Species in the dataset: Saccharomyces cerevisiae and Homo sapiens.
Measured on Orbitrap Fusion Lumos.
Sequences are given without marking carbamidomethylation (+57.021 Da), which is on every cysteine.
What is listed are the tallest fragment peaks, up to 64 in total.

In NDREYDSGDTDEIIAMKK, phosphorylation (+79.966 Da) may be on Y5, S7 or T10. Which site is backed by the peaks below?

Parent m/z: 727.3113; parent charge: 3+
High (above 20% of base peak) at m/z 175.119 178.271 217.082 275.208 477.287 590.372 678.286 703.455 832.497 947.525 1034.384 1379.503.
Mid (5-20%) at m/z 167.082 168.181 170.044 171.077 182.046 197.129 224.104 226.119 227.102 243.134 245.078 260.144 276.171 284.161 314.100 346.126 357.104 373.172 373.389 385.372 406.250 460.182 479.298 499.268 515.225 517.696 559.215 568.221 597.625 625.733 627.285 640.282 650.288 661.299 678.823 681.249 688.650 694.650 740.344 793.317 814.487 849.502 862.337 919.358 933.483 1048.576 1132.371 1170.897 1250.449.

The modification lies on S7, hence NDREYDS[+79.9663]GDTDEIIAMKK. Agreement with b(5) at 678.286 and b(6) at 793.317 is found for S7 but not for Y5. The evidence from y(9) at 1048.576 and b(9) at 1132.371 fits S7 and not T10.

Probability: 0.99
Fragment matches: 590.37 y(5) | 1034.38 b(9)-H3PO4 | 477.29 y(4) | 947.53 y(8) | 703.46 y(6) | 217.08 internal DT | 678.29 b(5) | 1379.50 b(12)-H3PO4 | 275.21 y(2) | 832.50 y(7) | 406.25 y(3) | 517.70 b(9)-H3PO4²⁺ | 625.73 b(11)-H3PO4²⁺ | 793.32 b(6) | 1250.45 b(11)-H3PO4 | 919.36 b(8)-H3PO4 | 460.18 b(8)-H3PO4²⁺ | 1132.37 b(9) | 515.23 b(4) | 1048.58 y(9) | 568.22 b(10)-H3PO4²⁺ | 650.29 a(5) | 814.49 y(7)-H2O | 862.34 b(7)-H3PO4 | 245.08 internal DE | 694.65 prec-H3PO4³⁺ | 346.13 internal TDE | 260.14 internal MK | 243.13 internal EI